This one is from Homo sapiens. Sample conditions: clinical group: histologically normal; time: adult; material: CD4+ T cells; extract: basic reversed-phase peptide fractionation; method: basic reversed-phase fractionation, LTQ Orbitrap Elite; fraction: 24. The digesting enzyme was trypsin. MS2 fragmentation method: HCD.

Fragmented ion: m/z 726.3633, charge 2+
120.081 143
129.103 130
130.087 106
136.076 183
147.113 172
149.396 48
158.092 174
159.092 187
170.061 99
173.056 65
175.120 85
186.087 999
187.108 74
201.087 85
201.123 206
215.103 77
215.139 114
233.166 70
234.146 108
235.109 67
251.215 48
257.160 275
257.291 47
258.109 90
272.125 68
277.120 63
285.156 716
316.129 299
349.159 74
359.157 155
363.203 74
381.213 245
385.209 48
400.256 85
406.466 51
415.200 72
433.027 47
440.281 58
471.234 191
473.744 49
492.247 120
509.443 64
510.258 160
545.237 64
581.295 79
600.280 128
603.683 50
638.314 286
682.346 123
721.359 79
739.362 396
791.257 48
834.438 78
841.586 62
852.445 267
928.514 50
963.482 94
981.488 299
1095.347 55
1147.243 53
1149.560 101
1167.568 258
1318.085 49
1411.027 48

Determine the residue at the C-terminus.
Lysine (K).

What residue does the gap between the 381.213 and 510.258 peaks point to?
The separation is 129.045, consistent with glutamate (E) at residue mass 129.043.

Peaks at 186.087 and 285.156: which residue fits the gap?
The spacing of 99.069 matches valine (V), whose residue mass is 99.068.

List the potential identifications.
{"(carb)-AAVWEITGAEFSK": "99%"}

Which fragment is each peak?
147.11: y1; 234.15: y2; 381.21: y3; 510.26: y4; 581.30: y5; 638.31: y6; 739.36: y7; 852.45: y8; 981.49: y9; 1167.57: y10; 186.09: b2; 285.16: b3; 471.23: b4; 600.28: b5; 129.10: y1-H2O; 130.09: y1-NH3; 363.20: y3-H2O; 492.25: y4-H2O; 834.44: y8-H2O; 963.48: y9-H2O; 1149.56: y10-H2O; 158.09: a2; 257.16: a3; 201.09: internal-AE; 215.14: internal-IT; 235.11: internal-FS; 258.11: internal-GAE; 277.12: internal-EF; 316.13: internal-WE; 359.16: internal-TGAE; 415.20: internal-VWE; 120.08: Imm-F; 159.09: Imm-W

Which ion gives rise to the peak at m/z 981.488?
m/z 981.488 is assigned as y9, that is, the last 9 residues (EITGAEFSK), charge 1+.

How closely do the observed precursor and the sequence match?
Taking 726.3619 as the calculated m/z, the error equals +1.9 ppm.

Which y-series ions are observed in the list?
y1, y2, y3, y4, y5, y6, y7, y8, y9 and y10.

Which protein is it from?
DNA ligase 3 (LIG3, P49916), residues 779 to 791.